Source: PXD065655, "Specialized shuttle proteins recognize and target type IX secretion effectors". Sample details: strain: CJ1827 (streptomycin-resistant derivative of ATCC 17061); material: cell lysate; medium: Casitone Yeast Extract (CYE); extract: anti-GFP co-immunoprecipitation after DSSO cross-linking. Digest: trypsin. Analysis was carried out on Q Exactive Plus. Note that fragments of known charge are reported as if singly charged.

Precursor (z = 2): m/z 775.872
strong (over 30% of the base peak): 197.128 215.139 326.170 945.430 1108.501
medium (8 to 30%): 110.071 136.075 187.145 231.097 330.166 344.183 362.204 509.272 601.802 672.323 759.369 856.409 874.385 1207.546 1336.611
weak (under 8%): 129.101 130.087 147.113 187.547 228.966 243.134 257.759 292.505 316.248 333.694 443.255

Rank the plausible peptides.
ITEVYADSYFNTK (confidence 99%)

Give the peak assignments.
| m/z | ion |
|---|---|
| 147.11 | y1 +K |
| 362.20 | y3 +NT |
| 509.27 | y4 +F |
| 672.32 | y5 +Y |
| 759.37 | y6 +S |
| 874.39 | y7 +D |
| 945.43 | y8 +A |
| 1108.50 | y9 +Y |
| 1207.55 | y10 +V |
| 1336.61 | y11 +E |
| 215.14 | b2 +IT |
| 344.18 | b3 +E |
| 443.26 | b4 +V |
| 129.10 | y1-H2O |
| 130.09 | y1-NH3 |
| 197.13 | b2-H2O |
| 326.17 | b3-H2O |
| 187.15 | a2 |
| 231.10 | int. TE |
| 330.17 | int. TEV |
| 136.08 | immonium Y |